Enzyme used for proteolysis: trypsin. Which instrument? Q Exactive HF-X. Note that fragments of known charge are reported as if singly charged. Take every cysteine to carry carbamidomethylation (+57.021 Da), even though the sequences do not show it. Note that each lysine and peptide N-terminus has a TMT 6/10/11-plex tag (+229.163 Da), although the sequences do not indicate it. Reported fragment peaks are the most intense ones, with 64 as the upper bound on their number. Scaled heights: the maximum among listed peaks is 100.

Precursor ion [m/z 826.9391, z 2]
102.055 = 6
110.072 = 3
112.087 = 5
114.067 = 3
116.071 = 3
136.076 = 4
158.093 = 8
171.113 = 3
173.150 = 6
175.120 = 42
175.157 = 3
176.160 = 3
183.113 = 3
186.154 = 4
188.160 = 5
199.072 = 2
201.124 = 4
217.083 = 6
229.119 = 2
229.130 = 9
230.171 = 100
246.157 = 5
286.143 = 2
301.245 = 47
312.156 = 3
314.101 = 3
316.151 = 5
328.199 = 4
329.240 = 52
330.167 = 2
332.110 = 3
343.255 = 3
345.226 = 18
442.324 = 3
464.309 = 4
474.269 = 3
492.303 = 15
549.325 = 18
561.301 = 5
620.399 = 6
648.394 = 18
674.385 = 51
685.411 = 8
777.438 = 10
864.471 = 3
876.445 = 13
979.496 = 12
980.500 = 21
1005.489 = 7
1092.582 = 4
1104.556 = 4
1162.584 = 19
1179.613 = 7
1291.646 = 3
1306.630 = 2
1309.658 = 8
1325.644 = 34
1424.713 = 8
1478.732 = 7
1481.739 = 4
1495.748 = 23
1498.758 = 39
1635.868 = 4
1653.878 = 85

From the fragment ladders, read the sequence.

Precursor m/z 826.9391 at 2+ works out to 1651.864 Da neutral mass.

The y series goes from the C-terminus, and its starting value is water plus a proton (19.018):
y1 175.120: +156.102 = R
y2 246.157: +71.037 = A
y3 345.226: +99.069 = V
y4 474.269: +129.043 = E
y5 561.301: +87.032 = S
y6 674.385: +113.084 = L/I
y8 876.445: +202.060 = a gap that could be A + M, or D + S
y9 1005.489: +129.044 = E
y10 1104.556: +99.067 = V
Whole peptide (MH+) minus the last y ion: 548.31 = a gap that could be R + Y, after taking off the terminal +229.16

Take a proton (1.007) as the start and read the b series from the N-terminus:
b1 329.240: +328.233 = V with the terminal +229.16
b2 492.303: +163.063 = Y
b3 549.325: +57.022 = G
b4 648.394: +99.069 = V
b5 777.438: +129.044 = E
b6 864.471: +87.033 = S
b7 979.496: +115.025 = D
b8 1092.582: +113.086 = L/I
b9 1179.613: +87.031 = S

The match is the peptide VYGVESDLSEVAR. Its calculated mass is 1651.862 Da. The steps do not tell L from I, so the letters chosen there are not shown by the ladders.

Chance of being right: 0.99
Annotated peaks:
cleaved tag	230.17
b1	329.24
y6	674.39
a1	301.25
y1	175.12
y3	345.23
b3	549.33
b4	648.39
b2	492.30
y8	876.45
b7	979.50
b5	777.44
y2-NH3	229.13
y1-NH3	158.09
y9	1005.49
b9	1179.61
E immonium	102.06
a4	620.40
ES internal	217.08
y2	246.16
y5	561.30
R-NH3 immonium	112.09
VES internal	316.15
a2	464.31
b8	1092.58
y3-NH3	328.20
LS internal	201.12
y10	1104.56
Y immonium	136.08
ESD-H2O internal	314.10
y4	474.27
LSE-H2O internal	312.16
LS-H2O internal	183.11
VA internal	171.11
ESD internal	332.11
b6	864.47
ES-H2O internal	199.07
VE internal	229.12
GVE internal	286.14
y12-H2O	1306.63
LSE internal	330.17